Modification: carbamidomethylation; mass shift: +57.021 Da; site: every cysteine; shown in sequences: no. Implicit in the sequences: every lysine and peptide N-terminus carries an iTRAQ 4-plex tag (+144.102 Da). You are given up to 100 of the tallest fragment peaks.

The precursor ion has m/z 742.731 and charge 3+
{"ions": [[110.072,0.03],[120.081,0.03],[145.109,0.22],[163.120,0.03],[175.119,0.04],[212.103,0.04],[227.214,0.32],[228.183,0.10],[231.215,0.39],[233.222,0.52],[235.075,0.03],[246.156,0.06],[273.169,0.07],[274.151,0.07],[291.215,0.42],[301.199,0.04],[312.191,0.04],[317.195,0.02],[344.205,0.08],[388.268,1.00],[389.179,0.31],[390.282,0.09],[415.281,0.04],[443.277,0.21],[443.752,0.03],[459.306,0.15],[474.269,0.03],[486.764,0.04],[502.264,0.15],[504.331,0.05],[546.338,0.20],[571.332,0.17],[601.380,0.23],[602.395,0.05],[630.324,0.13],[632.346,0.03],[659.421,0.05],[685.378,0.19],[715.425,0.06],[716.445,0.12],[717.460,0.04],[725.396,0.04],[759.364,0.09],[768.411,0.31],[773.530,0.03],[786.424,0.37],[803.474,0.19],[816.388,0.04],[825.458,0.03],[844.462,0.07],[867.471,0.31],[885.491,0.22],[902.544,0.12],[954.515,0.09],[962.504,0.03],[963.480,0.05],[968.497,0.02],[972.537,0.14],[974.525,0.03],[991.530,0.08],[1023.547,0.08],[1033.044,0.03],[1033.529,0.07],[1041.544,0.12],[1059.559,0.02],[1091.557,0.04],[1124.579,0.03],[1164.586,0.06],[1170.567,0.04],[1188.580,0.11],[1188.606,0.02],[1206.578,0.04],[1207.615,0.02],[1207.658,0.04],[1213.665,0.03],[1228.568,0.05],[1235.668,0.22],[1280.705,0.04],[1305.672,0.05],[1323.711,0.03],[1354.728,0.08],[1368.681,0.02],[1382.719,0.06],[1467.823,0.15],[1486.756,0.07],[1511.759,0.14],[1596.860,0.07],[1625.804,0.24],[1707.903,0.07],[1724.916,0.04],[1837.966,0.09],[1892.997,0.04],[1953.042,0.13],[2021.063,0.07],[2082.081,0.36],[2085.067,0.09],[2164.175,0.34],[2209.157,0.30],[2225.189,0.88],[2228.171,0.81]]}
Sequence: EDLQEGFKFENPNVK, probability 0.99
Explained intensity: 25%
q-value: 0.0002
Protein: Iron-binding protein IscA (iscA, A0A1D3F824)
Organism: Neisseria gonorrhoeae
Measured neutral mass: 2225.171 Da
Matched peaks:
m/z 291.215: y1
m/z 390.282: y2
m/z 504.331: y3
m/z 601.380: y4
m/z 715.425: y5
m/z 844.462: y6
m/z 991.530: y7
m/z 1467.823: y10
m/z 1596.860: y11
m/z 1724.916: y12
m/z 1953.042: y14
m/z 274.151: b1
m/z 389.179: b2
m/z 502.264: b3
m/z 630.324: b4
m/z 759.364: b5
m/z 816.388: b6
m/z 1235.668: b8
m/z 1382.719: b9
m/z 1511.759: b10
m/z 1625.804: b11
m/z 968.497: b14^2
m/z 1707.903: y12-NH3
m/z 246.156: a1
m/z 474.269: a3
m/z 1207.658: a8
m/z 1354.728: a9
m/z 120.081: F immonium
m/z 145.109: tag ion

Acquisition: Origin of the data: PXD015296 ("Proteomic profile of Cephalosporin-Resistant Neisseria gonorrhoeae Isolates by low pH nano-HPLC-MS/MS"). organism=Neisseria gonorrhoeae. Sample details: material: cells; medium: GC agar; time: 20 h growth; extract: whole-cell lysate, tryptic peptides; itraq channels: reference strain ATCC 49226 (114) and three cephalosporin-resistant clinical isolates (115, 116, 117). The sample was digested using trypsin. MS instrument: Q Exactive.